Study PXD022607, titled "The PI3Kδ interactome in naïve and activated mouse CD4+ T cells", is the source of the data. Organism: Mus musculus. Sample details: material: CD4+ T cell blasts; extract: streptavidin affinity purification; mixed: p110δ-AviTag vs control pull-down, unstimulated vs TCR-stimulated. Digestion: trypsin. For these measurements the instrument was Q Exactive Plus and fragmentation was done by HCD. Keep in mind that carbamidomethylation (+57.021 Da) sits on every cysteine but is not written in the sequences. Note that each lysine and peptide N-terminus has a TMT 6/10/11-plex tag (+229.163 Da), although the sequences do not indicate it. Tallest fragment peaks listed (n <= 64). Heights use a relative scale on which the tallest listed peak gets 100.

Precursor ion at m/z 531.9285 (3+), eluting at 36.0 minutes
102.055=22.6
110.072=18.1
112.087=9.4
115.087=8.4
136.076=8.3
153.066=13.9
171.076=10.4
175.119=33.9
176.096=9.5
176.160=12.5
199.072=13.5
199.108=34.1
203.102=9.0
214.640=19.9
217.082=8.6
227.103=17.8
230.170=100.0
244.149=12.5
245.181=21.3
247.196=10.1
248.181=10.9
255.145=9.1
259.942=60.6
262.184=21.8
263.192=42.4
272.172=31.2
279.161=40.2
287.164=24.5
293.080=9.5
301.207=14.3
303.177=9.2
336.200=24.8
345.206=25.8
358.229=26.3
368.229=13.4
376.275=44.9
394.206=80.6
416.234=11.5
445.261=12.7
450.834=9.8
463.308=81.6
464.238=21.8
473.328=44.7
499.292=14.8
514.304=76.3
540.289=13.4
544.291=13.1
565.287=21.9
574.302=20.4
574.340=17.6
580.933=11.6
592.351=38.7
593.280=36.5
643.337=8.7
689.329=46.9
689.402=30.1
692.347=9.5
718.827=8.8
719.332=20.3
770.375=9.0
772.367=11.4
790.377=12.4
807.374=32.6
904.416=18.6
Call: AM(+31.99)EVDTEERPR, probability 0.90
Mods: dioxidation on M2 | Chemical formula: C61[13C]4H109N18[15N]O25S | Theoretical neutral mass: 1592.7667 Da | Error: -1.9 ppm | Matched intensity: 33% | Bonds covered: 9 of 10 | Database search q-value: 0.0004 | Protein: Nucleolar protein 16 (Nop16, Q9CPT5) | Position in protein: 75-85 | Protein's organism: Mus musculus | Measured neutral mass: 1592.764 Da
Fragment assignments:
Imm-E: 102.06
Imm-R-17: 112.09
y1: 175.12
y3^2+: 214.64
tag ion: 230.17
y2-17: 255.15
y2: 272.17
y4^2+: 279.16
b1: 301.21
y6^2+: 394.21
b2: 464.24
y4-17: 540.29
a3: 565.29
b3: 593.28
b4: 692.35
y6-17: 770.38
b5: 807.37